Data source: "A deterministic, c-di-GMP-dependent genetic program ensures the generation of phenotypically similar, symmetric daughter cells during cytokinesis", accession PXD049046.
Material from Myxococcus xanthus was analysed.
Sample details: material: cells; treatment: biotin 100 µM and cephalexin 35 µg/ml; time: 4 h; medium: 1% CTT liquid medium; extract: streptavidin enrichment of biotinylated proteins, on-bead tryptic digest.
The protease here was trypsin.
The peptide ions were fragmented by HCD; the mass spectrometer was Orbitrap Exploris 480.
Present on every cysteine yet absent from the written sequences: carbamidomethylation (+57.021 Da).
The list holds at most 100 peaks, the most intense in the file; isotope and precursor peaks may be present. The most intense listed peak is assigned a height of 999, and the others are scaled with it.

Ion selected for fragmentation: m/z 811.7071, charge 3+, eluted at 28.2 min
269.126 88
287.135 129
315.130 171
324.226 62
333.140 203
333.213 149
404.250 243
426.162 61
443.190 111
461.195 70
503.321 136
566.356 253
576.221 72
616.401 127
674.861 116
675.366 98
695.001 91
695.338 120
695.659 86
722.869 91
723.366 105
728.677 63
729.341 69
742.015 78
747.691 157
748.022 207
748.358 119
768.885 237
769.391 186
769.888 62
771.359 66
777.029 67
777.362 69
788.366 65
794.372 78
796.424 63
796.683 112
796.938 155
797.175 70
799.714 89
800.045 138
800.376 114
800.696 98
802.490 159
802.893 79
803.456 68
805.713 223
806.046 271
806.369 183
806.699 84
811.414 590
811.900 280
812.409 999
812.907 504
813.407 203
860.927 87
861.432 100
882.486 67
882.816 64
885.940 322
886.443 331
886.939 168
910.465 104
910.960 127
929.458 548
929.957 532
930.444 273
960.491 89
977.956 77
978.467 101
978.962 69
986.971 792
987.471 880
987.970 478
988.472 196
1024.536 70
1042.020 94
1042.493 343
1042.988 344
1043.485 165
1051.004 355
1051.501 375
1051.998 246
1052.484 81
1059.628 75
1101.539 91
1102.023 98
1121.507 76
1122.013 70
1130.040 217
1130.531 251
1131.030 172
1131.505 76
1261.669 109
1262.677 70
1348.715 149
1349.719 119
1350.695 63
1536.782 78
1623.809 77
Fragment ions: y3 = 333.213, y4 = 404.250, y5 = 503.321, y6 = 616.401, y7 = 802.490, y9 = 1059.628, y11 = 1261.669, y12 = 1348.715, y12²⁺ = 674.861, y14 = 1536.782, y14²⁺ = 768.885, y15 = 1623.809, y16²⁺ = 885.940, y17²⁺ = 929.458, y18²⁺ = 986.971, y19²⁺ = 1051.004, y20²⁺ = 1101.539, y21²⁺ = 1130.040, b4 = 333.140, b5 = 461.195, b6 = 576.221, y18-H2O²⁺ = 977.956, y18-NH3²⁺ = 978.467, y19-NH3²⁺ = 1042.493, b4-H2O = 315.130, b5-H2O = 443.190, prec-H2O³⁺ = 805.713, int. GTQ-H2O = 269.126, int. GTQ = 287.135, y12²⁺ isotope = 675.366, y14²⁺ isotope = 769.391, y14²⁺ 2nd isotope = 769.888, prec-H2O³⁺ isotope = 806.046, y16²⁺ isotope = 886.443, y16²⁺ 2nd isotope = 886.939, y17²⁺ isotope = 929.957, y18-NH3²⁺ isotope = 978.962, y18²⁺ isotope = 987.471, y18²⁺ 2nd isotope = 987.970, y18²⁺ 3rd isotope = 988.472, y19-NH3²⁺ isotope = 1042.988, y19-NH3²⁺ 2nd isotope = 1043.485, y19²⁺ isotope = 1051.501, y19²⁺ 2nd isotope = 1051.998, y11 isotope = 1262.677, y12 isotope = 1349.719
Call: SSGTQDSFSGMSSDEKWLVASVK
Assignment confidence: fairly high, 90%
Modifications: none
Molecular formula: C103H161N27O39S
Calculated monoisotopic mass: 2432.1166 Da
Share of listed intensity explained: 57%
Bond coverage: 16 of 22
Observed mass: 2432.099 Da
Cleavage: one end was not made by the enzyme
Order not fixed by the main ion series: G10-M11, S13-D14, E15-K16, S21-K23